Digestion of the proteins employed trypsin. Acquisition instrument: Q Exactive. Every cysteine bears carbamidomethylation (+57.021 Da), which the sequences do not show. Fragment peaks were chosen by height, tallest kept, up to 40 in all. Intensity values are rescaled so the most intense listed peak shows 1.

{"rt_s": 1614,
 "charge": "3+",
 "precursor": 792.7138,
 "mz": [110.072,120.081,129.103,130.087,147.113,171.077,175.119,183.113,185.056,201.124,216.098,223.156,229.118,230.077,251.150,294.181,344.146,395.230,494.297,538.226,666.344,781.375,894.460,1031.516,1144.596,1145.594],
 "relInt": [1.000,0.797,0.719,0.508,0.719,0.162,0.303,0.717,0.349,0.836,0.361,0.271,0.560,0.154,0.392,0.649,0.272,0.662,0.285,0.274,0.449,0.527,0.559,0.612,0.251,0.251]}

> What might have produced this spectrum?
LDDNTNTDETILHIDGDVTFK
Match probability: 0.99

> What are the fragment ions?
110.072 → imm. H
120.081 → imm. F
129.103 → y1-H2O
130.087 → y1-NH3
147.113 → y1
201.124 → a2
216.098 → int. NT
223.156 → int. LH-CO
229.118 → b2
230.077 → int. DN
251.150 → int. LH
294.181 → y2
344.146 → b3
395.230 → y3
494.297 → y4
666.344 → y6
781.375 → y7
894.460 → y8
1031.516 → y9
1144.596 → y10
1145.594 → y10 iso1